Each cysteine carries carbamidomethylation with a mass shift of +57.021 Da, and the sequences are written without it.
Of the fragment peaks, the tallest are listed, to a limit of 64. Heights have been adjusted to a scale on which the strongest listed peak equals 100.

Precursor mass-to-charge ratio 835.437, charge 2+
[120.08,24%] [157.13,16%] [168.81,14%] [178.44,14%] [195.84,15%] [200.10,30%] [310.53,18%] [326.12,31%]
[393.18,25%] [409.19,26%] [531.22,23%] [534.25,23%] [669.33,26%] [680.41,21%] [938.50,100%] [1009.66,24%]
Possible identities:
  AQSFNAIGVLIYMDK - very likely, 90%
Modifications: none
Elemental formula: C76H120N18O22S
Share of listed intensity explained: 53%
Backbone bonds with an ion: 4 of 14
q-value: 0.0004
Source protein: Transferrin receptor protein 1 (Tfrc, Q62351)
Location: 273-287
Protein's organism: Mus musculus
Neutral mass: 1668.859 Da
Order not shown by the fragments: A1-Q2, S3-I7, G8-L10, I11-Y12, M13-K15
Interpreted peaks: F immonium at 120.08, b2 at 200.10, y3 at 393.18, b5-NH3 at 531.22, y5 at 669.33, y8 at 938.50

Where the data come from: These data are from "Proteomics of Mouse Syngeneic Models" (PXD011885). The analysed material came from Mus musculus. enzyme=trypsin. Instrument = Q Exactive; fragmentation = HCD.